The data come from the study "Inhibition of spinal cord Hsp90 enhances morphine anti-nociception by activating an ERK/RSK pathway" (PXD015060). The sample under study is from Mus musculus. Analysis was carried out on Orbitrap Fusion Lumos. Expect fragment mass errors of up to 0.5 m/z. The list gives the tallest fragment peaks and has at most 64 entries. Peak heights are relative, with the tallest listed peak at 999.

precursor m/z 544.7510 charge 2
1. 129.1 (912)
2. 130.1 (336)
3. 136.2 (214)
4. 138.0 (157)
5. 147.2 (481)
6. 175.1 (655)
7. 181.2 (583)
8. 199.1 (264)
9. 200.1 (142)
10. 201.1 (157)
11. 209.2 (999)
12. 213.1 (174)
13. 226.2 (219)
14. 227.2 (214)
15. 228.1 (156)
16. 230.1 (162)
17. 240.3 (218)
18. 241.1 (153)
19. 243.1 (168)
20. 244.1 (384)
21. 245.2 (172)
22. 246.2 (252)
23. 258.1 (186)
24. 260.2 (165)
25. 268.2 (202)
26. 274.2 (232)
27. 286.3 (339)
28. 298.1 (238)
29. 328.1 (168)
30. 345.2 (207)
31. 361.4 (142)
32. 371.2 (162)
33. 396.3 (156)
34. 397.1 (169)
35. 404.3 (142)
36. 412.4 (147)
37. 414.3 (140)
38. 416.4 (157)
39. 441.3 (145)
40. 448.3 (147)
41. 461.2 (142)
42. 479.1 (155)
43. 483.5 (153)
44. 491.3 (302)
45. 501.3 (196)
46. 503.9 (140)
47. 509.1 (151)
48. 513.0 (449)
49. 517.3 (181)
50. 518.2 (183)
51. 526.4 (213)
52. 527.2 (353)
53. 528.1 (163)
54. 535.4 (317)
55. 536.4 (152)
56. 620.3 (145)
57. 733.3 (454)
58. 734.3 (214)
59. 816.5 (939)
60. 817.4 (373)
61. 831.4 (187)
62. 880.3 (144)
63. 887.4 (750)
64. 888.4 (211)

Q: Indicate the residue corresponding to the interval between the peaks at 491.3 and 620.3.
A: The distance between the peaks is 129.0, which fits the residue mass of glutamate (E), 129.0.

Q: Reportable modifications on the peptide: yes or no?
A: Yes, namely oxidation on M3.

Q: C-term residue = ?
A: Arginine [R].

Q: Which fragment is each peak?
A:
mz,ion
175.1,y1 +R
246.2,y2 +A
491.3,y4 +MN
620.3,y5 +E
733.3,y6 +L
880.3,y7 +M(ox)
209.2,b2 +HA
181.2,a2
328.1,a3
535.4,prec-H2O 2+
734.3,y6 13C

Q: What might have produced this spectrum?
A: HAM(ox)LEMNAR, confident

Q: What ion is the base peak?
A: m/z: 209.2 | Ion: b2 | Description: the first 2 residues (HA), charge 1+